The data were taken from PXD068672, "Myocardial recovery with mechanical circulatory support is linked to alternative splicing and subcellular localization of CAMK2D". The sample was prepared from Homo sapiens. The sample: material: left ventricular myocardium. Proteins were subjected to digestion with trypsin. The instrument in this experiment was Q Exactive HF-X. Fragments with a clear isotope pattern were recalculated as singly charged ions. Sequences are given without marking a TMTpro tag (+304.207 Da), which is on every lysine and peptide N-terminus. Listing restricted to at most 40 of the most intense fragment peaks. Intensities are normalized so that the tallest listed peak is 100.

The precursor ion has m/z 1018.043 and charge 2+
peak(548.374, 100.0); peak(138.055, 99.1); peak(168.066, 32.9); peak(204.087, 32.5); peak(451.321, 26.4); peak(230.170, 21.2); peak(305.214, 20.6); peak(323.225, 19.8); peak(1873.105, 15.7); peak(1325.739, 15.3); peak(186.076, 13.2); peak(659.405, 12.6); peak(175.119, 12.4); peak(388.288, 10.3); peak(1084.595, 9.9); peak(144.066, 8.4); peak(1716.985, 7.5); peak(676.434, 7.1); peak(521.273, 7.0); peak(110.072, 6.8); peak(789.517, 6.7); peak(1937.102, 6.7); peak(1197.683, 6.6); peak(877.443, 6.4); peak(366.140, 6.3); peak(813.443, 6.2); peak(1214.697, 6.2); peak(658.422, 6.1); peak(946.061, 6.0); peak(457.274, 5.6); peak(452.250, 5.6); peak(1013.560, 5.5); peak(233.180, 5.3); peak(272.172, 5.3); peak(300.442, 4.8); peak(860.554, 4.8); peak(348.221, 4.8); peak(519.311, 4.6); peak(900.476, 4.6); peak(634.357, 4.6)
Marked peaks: {"451.321": "y1", "548.374": "y2", "676.434": "y3", "789.517": "y4", "860.554": "y5", "452.250": "b1", "658.422": "y3-H2O", "659.405": "y3-NH3", "521.273": "b2-H3PO4", "634.357": "b3-H3PO4", "877.443": "b5-H3PO4", "305.214": "whole tag"}
Ranked matches:
- M(ox)S(ph)IQDSLALQPK (98%)
PTMs: oxidation on M1 and phosphorylation on S2; Chemical formula: C73[13C]14H150N17[15N]4O29PS; Calculated monoisotopic mass: 2034.0718 Da; Explained intensity: 35%; Neutral mass: 2034.071 Da